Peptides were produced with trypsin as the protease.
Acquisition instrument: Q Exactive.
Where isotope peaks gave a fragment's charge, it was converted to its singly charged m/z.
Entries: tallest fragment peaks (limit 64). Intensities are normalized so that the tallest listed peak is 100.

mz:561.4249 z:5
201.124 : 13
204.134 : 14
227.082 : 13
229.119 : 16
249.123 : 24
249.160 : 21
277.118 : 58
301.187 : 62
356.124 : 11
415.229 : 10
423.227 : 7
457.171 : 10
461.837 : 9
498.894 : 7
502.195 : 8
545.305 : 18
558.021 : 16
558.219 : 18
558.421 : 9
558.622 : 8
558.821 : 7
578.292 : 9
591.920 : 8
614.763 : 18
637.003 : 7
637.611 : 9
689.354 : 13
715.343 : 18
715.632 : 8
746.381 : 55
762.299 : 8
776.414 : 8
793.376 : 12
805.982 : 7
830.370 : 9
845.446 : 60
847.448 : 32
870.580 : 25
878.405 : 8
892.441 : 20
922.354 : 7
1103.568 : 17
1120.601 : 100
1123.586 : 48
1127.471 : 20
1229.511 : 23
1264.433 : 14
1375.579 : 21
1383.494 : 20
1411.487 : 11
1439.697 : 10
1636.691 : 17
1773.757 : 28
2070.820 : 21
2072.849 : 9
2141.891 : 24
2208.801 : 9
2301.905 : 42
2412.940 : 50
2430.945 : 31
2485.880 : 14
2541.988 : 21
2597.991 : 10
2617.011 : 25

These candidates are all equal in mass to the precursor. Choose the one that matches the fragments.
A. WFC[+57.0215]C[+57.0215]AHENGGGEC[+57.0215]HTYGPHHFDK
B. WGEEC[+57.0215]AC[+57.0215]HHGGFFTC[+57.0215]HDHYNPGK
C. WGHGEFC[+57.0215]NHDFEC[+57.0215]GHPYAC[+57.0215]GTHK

B = WGEEC[+57.0215]AC[+57.0215]HHGGFFTC[+57.0215]HDHYNPGK. How many b and y ions match? 2 for A, 19 for B and 1 for C.

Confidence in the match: very strong, 99%
Ion assignments: y2+ 204.13; y3+ 301.19; y4+ 415.23; y5+ 578.29; y6+ 715.34; y7+ 830.37; y9+ 1127.47; y10++ 614.76; y11+ 1375.58; y14+ 1636.69; y15+ 1773.76; y15+++ 591.92; y16+++ 637.61; y17+ 2070.82; y18+ 2141.89; y19+ 2301.91; y20+ 2430.95; y22+ 2617.01; b4+ 502.20; y20-H2O+ 2412.94; y21-H2O+ 2541.99; b20-NH3+ 2485.88; precursor-NH3^5 558.02; precursor-NH3^5 M+1 558.22; precursor-NH3^5 M+2 558.42; precursor-NH3^5 M+3 558.62